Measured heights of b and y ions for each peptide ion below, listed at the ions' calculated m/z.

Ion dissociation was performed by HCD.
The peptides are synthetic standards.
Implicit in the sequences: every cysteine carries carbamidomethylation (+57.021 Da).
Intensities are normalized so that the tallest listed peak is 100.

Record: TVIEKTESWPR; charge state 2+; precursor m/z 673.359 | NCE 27
175.12; 4 <y1>,
201.12; 43 <b2>,
272.17; 13 <y2>,
314.21; 16 <b3>,
443.25; 14 <b4>,
452.24; 17 <y7²⁺>,
458.25; 6 <y3>,
516.76; 17 <y8²⁺>,
545.28; 17 <y4>,
571.34; 4 <b5>,
573.30; 100 <y9²⁺>,
622.84; 11 <y10²⁺>,
672.39; 8 <b6>,
674.33; 21 <y5>,
775.37; 70 <y6>,
801.44; 4 <b7>,
888.47; 2 <b8>,
903.47; 48 <y7>,
1032.51; 64 <y8>,
1074.55; 4 <b9>,
1145.59; 51 <y9>

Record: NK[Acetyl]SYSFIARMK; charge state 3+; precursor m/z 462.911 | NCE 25
147.11; 4 <y1>,
253.15; 2 <y4²⁺>,
268.13; 6 <b4²⁺>,
285.16; 27 <b2>,
309.69; 6 <y5²⁺>,
372.19; 2 <b3>,
383.23; 5 <y6²⁺>,
426.74; 11 <y7²⁺>,
434.25; 4 <y3>,
505.29; 37 <y4>,
508.27; 22 <y8²⁺>,
551.79; 100 <y9²⁺>,
555.29; 3 <b9²⁺>,
618.38; 22 <y5>,
622.28; 6 <b5>,
636.84; 24 <y10²⁺>,
765.44; 8 <y6>,
769.35; 4 <b6>,
852.48; 11 <y7>

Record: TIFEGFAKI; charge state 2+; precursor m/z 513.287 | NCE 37
132.10; 8 <y1>,
215.14; 85 <b2>,
260.20; 99 <y2>,
331.23; 48 <y3>,
362.21; 4 <b3>,
478.30; 12 <y4>,
535.32; 56 <y5>,
664.37; 32 <y6>,
811.43; 100 <y7>,
924.52; 3 <y8>

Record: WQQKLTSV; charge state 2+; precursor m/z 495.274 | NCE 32
118.09; 40 <y1>,
205.12; 100 <y2>,
306.17; 12 <y3>,
315.15; 43 <b2>,
436.73; 2 <b7²⁺>,
443.20; 12 <b3>,
547.34; 40 <y5>,
571.30; 4 <b4>,
675.40; 47 <y6>,
684.38; 14 <b5>,
785.43; 33 <b6>,
803.46; 22 <y7>,
872.46; 4 <b7>

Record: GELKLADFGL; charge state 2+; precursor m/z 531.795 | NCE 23
132.10; 53 <y1>,
187.07; 30 <b2>,
189.12; 85 <y2>,
300.16; 10 <b3>,
336.19; 21 <y3>,
364.20; 1 <b7²⁺>,
428.25; 5 <b4>,
437.74; 5 <b8²⁺>,
438.76; 6 <y8²⁺>,
451.22; 17 <y4>,
466.25; 15 <b9²⁺>,
522.26; 5 <y5>,
541.33; 12 <b5>,
612.37; 40 <b6>,
635.34; 9 <y6>,
727.40; 44 <b7>,
763.43; 28 <y7>,
874.47; 81 <b8>,
876.52; 46 <y8>,
931.49; 100 <b9>

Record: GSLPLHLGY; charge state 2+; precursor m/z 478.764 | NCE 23
145.06; 3 <b2>,
182.08; 3 <y1>,
239.10; 2 <y2>,
258.14; 4 <b3>,
350.19; 33 <y6²⁺>,
406.74; 23 <y7²⁺>,
489.25; 4 <y4>,
602.33; 3 <y5>,
699.38; 100 <y6>,
718.42; 1 <b7>,
775.45; 3 <b8>,
812.47; 6 <y7>

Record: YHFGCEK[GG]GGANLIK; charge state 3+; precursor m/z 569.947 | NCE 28
147.11; 19 <y1>,
260.20; 8 <y2>,
301.13; 48 <b2>,
373.28; 3 <y3>,
448.20; 12 <b3>,
457.77; 13 <y8²⁺>,
487.32; 3 <y4>,
505.22; 4 <b4>,
518.72; 19 <b7²⁺>,
522.30; 2 <y9²⁺>,
547.23; 3 <b8²⁺>,
558.36; 4 <y5>,
602.31; 6 <y10²⁺>,
611.26; 4 <b10²⁺>,
615.38; 19 <y6>,
630.82; 9 <y11²⁺>,
665.25; 9 <b5>,
668.28; 6 <b11²⁺>,
672.40; 100 <y7>,
704.36; 37 <y12²⁺>,
724.82; 14 <b12²⁺>,
772.89; 7 <y13²⁺>,
781.36; 4 <b13²⁺>,
794.29; 21 <b6>,
914.54; 9 <y8>,
1036.43; 2 <b7>,
1043.58; 3 <y9>

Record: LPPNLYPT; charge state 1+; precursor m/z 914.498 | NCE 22
211.14; 2 <b2>,
380.18; 2 <y3>,
422.24; 6 <b4>,
535.32; 18 <b5>,
698.39; 100 <b6>,
704.36; 6 <y6>,
795.44; 3 <b7>,
801.41; 13 <y7>